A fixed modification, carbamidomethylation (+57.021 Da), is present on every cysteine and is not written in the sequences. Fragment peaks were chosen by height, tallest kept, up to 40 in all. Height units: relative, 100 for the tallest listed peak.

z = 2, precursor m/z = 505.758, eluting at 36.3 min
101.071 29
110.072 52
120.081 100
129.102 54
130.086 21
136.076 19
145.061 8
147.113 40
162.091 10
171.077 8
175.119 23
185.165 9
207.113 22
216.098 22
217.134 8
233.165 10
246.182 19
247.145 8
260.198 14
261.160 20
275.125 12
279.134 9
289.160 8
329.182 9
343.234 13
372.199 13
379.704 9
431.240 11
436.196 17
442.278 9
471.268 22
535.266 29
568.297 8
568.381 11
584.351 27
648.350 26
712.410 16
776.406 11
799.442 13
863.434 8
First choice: FSQLVM[+15.9949]NR, almost certain
PTMs: oxidation on M6; Theoretical neutral mass: 1009.5015 Da; Intensity explained: 48%; Bonds covered: 7 of 7; Residues whose order the peaks leave open: none
What each peak is:
- 101.071: imm. Q
- 120.081: imm. F
- 175.119: y1
- 207.113: a2
- 289.160: y2
- 329.182: SQL internal
- 372.199: y3-CH4SO
- 436.196: y3
- 471.268: y4-CH4SO
- 535.266: y4
- 584.351: y5-CH4SO
- 648.350: y5
- 712.410: y6-CH4SO
- 776.406: y6
- 799.442: y7-CH4SO
- 863.434: y7

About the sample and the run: Material from Homo sapiens was analysed. Sample details: strain: VCaP; material: prostate cancer cell line. The digest was prepared with trypsin. Spectra were acquired by HCD fragmentation; the instrument was Q Exactive Plus.